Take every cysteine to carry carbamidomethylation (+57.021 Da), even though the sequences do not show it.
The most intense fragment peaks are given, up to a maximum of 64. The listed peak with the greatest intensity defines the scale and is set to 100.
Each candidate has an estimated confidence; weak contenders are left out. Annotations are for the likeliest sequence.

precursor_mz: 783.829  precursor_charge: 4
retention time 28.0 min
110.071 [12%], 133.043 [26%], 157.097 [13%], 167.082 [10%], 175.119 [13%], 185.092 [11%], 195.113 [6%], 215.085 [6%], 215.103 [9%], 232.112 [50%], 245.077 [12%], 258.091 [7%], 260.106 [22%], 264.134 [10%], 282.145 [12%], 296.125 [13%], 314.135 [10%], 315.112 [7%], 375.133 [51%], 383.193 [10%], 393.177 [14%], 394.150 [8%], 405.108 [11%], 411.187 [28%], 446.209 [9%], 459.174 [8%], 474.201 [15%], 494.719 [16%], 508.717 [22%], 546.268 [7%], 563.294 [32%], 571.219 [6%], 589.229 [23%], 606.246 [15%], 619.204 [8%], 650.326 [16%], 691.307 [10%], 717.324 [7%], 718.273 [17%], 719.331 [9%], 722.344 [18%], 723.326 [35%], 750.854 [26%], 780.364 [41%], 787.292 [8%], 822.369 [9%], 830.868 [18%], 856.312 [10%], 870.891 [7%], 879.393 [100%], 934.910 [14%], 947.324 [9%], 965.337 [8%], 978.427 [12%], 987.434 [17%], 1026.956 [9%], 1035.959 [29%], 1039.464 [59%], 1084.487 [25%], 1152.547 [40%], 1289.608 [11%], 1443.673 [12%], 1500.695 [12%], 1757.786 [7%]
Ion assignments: none made
Top hit: no peptide assigned

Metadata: Cleavage enzyme: trypsin. Instrument | Q Exactive.